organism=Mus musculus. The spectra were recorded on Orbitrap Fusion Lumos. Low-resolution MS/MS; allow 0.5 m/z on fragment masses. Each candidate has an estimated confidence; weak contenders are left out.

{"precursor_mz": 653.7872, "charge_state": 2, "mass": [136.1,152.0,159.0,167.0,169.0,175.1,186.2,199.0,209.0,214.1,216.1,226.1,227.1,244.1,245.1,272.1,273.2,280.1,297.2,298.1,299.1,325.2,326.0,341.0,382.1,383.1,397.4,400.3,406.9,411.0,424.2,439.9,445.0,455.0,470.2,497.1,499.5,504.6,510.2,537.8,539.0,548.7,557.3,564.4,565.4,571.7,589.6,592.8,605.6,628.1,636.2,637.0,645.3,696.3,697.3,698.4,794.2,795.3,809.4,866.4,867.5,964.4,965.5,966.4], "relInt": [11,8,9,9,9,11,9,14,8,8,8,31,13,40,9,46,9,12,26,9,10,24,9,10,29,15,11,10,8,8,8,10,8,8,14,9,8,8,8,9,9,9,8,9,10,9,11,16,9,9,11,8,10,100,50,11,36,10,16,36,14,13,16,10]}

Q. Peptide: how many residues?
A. Peptide length = 11 residues.

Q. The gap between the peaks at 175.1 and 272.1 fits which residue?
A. Observed 97.0, residue mass 97.1, matched to proline (P).

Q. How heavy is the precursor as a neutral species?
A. 1305.560 Da. Working: subtract the proton mass 1.00728 from the m/z, then multiply by 2.

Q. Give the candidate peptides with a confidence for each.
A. ENVGLPEES(ph)PR [0.99]

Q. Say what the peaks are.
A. 175.1: y1, 216.1: a2, 226.1: b2-H2O, 244.1: b2, 272.1: y2, 325.2: b3-H2O, 382.1: b4-H2O, 400.3: b4, 445.0: y7-H2O(2+), 470.2: y4-H3PO4, 696.3: y6-H3PO4, 794.2: y6, 795.3: y6 iso1, 809.4: y7-H3PO4, 866.4: y8-H3PO4, 867.5: y8-H3PO4 iso1, 964.4: y8, 965.5: y9-H3PO4, 966.4: y9-H3PO4 iso1

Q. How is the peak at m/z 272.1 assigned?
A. The signal at m/z 272.1 is annotated y2: the last 2 residues (PR), charge 1+.